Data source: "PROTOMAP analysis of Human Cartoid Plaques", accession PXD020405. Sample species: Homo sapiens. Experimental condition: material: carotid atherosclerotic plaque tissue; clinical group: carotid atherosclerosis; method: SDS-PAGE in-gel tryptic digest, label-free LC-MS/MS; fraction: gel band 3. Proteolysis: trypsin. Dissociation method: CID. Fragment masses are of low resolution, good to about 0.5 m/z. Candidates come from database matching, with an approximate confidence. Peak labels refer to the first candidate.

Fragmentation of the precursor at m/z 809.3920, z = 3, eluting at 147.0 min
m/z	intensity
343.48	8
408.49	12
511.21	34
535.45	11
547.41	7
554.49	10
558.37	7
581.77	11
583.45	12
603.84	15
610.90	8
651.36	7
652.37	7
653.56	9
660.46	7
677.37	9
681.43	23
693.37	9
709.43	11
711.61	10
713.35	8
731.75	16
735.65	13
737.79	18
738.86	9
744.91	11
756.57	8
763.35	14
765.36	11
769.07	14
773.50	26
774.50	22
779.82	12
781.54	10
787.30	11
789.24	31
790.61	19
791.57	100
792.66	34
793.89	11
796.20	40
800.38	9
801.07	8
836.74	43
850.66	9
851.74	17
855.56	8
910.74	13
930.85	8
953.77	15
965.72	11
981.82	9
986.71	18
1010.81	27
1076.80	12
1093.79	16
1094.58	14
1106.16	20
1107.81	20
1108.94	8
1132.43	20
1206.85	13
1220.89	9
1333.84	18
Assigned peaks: 535.45 = y_4 | 850.66 = y_7 | 1107.81 = y_9 | 554.49 = y_9 2+ | 1220.89 = y_10 | 610.90 = y_10 2+ | 1333.84 = y_11 | 930.85 = b_8 | 1093.79 = b_9 | 547.41 = b_9 2+ | 1206.85 = b_10 | 660.46 = b_11 2+ | 789.24 = b_13 2+ | 1108.94 = y_9 isotope
Proposed peptide: VSVLC[Carbamidomethyl]QENYLIQEGEEITC[Propionamide]K [35%]
Measured neutral mass: 2425.154 Da